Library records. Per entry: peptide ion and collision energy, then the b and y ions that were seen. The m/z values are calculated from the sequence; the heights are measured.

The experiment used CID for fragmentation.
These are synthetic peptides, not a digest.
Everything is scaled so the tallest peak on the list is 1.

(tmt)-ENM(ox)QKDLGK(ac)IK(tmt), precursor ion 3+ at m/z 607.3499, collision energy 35
245.184   0.03 y2(2+); 330.236   0.04 y3(2+); 358.747   0.05 y4(2+); 359.213   0.08 b1; 376.276   1.00 y1; 415.289   0.08 y5(2+); 438.726   0.02 b5(2+); 472.803   0.08 y6(2+); 473.256   0.11 b2; 489.360   0.81 y2;
496.239   0.08 b6(2+); 536.850   0.05 y7(2+); 552.781   0.17 b7(2+); 581.292   0.08 b8(2+); 600.879   0.68 y8(2+); 620.291   0.03 b3; 659.465   0.26 y3; 666.345   0.62 b9(2+); 674.397   0.04 y9(2+); 716.487   0.53 y4;
722.887   0.30 b10(2+); 731.418   0.10 y10(2+); 748.350   0.01 b4; 829.571   0.08 y5; 876.445   0.02 b5; 944.598   0.04 y6; 991.472   0.01 b6; 1161.577   0.07 b8; 1331.683   0.01 b9

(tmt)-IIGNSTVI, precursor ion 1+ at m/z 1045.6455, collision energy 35
343.254   0.12 b1; 456.338   0.19 b2; 513.360   0.08 b3; 627.403   0.20 b4; 703.398   0.04 y7; 714.435   0.25 b5; 815.482   0.66 b6; 914.551   1.00 b7

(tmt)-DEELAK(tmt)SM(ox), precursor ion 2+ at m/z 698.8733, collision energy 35
345.197   0.20 b1; 572.834   0.40 b6(2+); 603.282   0.20 b3; 616.350   1.00 b7(2+)

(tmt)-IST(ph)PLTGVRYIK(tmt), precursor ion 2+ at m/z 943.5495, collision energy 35
343.254   0.07 b1; 376.276   0.09 y1; 430.286   0.02 b2; 482.811   0.03 y6(2+); 489.360   0.02 y2; 533.335   0.01 y7(2+); 589.877   0.01 y8(2+); 611.300   0.04 b3; 638.403   0.16 y9(2+); 652.423   0.04 y3;
699.373   0.02 b10(2+); 708.353   0.01 b4; 728.910   0.02 y10(2+); 755.915   0.14 b11(2+); 772.426   0.04 y11(2+); 808.524   0.07 y4; 821.437   0.05 b5; 907.593   0.05 y5; 922.485   0.05 b6; 964.614   0.12 y6;
1065.662   0.10 y7; 1078.575   0.02 b8; 1234.676   0.02 b9; 1275.799   1.00 y9; 1510.823   0.05 b11; 1543.845   0.03 y11

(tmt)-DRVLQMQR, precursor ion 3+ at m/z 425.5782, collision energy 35
175.119   0.33 y1; 217.613   0.01 y3(2+); 251.153   0.25 b2(2+); 281.642   0.03 y4(2+); 300.687   0.07 b3(2+); 303.178   0.09 y2; 338.184   0.05 y5(2+); 345.197   0.63 b1; 357.229   0.17 b4(2+); 387.718   0.11 y6(2+);
421.258   0.13 b5(2+); 434.218   0.34 y3; 465.769   0.61 y7(2+); 486.779   0.63 b6(2+); 501.298   0.20 b2; 550.808   1.00 b7(2+); 562.277   0.34 y4; 600.367   0.04 b3; 675.361   0.16 y5; 713.451   0.03 b4;
774.429   0.08 y6; 841.509   0.01 b5; 972.550   0.05 b6

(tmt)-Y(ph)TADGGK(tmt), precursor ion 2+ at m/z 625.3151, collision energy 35
338.695   0.01 y5(2+); 376.276   0.15 y1; 433.297   0.06 y2; 473.200   0.12 b1; 490.319   1.00 y3; 574.248   0.09 b2; 605.346   0.12 y4; 645.285   0.06 b3; 676.383   0.11 y5; 760.312   0.99 b4;
777.430   0.14 y6; 817.333   0.05 b5; 874.355   0.08 b6

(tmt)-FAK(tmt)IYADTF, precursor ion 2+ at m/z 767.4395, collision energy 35
377.239   0.02 b1; 448.276   0.01 b2; 459.812   0.08 b4(2+); 541.344   0.17 b5(2+); 576.863   0.13 b6(2+); 634.376   1.00 b7(2+); 684.900   0.18 b8(2+); 805.534   0.02 b3; 918.618   0.02 b4; 1081.681   0.01 b5;
1086.603   0.02 y7; 1157.640   0.04 y8

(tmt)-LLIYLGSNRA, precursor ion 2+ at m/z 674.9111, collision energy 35
343.254   0.54 b1; 360.199   0.01 y3; 456.338   0.86 b2; 504.252   0.06 y5; 569.422   1.00 b3; 617.337   0.10 y6; 630.387   0.26 b9(2+); 732.486   0.16 b4; 780.400   0.19 y7; 845.570   0.13 b5;
893.484   0.18 y8; 902.591   0.05 b6; 1006.568   0.26 y9

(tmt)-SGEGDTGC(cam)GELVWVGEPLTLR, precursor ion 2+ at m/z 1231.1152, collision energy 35
374.224   0.02 b2; 389.251   0.01 y3; 503.266   0.18 b3; 560.288   0.06 b4; 599.388   0.62 y5; 675.315   1.00 b5; 728.430   0.05 y6; 776.362   0.08 b6; 785.452   0.45 y7; 833.384   0.06 b7;
884.520   0.32 y8; 993.414   0.10 b8; 1050.436   0.06 b9; 1070.599   0.64 y9; 1169.668   0.19 y10; 1179.479   0.31 b10; 1282.752   0.22 y11; 1292.563   0.31 b11; 1391.631   0.62 b12; 1411.794   0.04 y12;
1468.816   0.15 y13; 1577.710   0.23 b13; 1628.846   0.05 y14; 1676.779   0.38 b14; 1685.868   0.13 y15; 1733.800   0.05 b15; 1786.916   0.66 y16; 1862.843   0.33 b16; 1901.943   0.02 y17; 1958.964   0.10 y18;
1959.896   0.14 b17

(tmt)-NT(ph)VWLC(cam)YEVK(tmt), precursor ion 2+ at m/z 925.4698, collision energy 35
344.213   0.08 b1; 376.276   0.27 y1; 475.344   0.19 y2; 525.227   0.17 b2; 604.387   0.10 y3; 613.826   0.02 y7(2+); 624.296   0.04 b3; 767.450   0.19 y4; 810.375   0.27 b4; 927.481   0.05 y5;
1040.565   0.43 y6; 1083.490   0.03 b6; 1226.644   1.00 y7; 1246.553   0.04 b7; 1325.713   0.99 y8; 1375.595   0.10 b8; 1474.664   0.09 b9; 1506.727   0.02 y9

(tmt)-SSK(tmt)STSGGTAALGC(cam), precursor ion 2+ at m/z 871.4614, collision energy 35
349.154   0.02 y3; 404.234   0.01 b2; 575.827   0.03 b8(2+); 626.351   0.13 b9(2+); 661.869   0.39 b10(2+); 697.388   1.00 b11(2+); 753.930   0.61 b12(2+); 761.492   0.03 b3; 782.441   0.22 b13(2+); 793.351   0.02 y9;
848.524   0.05 b4; 949.572   0.02 b5; 1036.604   0.03 b6; 1093.625   0.01 b7; 1150.647   0.01 b8; 1251.694   0.02 b9; 1322.732   0.03 b10; 1393.769   0.04 b11

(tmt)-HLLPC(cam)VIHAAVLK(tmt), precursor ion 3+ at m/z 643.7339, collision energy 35
297.202   0.01 b3(2+); 330.236   0.03 y4(2+); 345.729   0.03 b4(2+); 365.755   0.02 y5(2+); 367.229   0.05 b1; 376.276   0.48 y1; 425.744   0.15 b5(2+); 434.284   0.33 y6(2+); 475.278   0.23 b6(2+); 480.313   0.06 b2;
489.360   0.65 y2; 490.826   0.21 y7(2+); 531.820   0.15 b7(2+); 588.428   0.48 y3; 593.397   0.43 b3; 600.350   1.00 b8(2+); 620.376   0.11 y9(2+); 635.868   0.59 b9(2+); 659.465   0.92 y4; 668.902   0.15 y10(2+);
671.387   0.86 b10(2+); 690.450   0.02 b4; 720.921   0.81 b11(2+); 725.444   0.06 y11(2+); 730.502   0.54 y5; 777.463   0.38 b12(2+); 781.986   0.08 y12(2+); 850.481   0.13 b5; 867.561   0.23 y6; 949.549   0.15 b6;
980.645   0.04 y7; 1062.633   0.46 b7; 1336.797   0.01 y10

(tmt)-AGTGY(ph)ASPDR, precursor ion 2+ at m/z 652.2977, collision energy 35
273.138   0.12 y5(2+); 290.146   0.04 y2; 301.207   0.24 b1; 358.229   0.19 b2; 387.199   0.46 y3; 394.652   0.02 y6(2+); 423.163   0.06 y7(2+); 459.276   0.20 b3; 473.687   0.21 y8(2+); 474.231   0.26 y4;
502.198   0.09 y9(2+); 516.298   0.21 b4; 545.268   0.26 y5; 759.328   0.14 b5; 788.297   0.07 y6; 830.365   0.22 b6; 845.319   0.18 y7; 917.397   0.26 b7; 946.367   0.15 y8; 1003.388   0.28 y9;
1014.450   0.04 b8; 1129.476   1.00 b9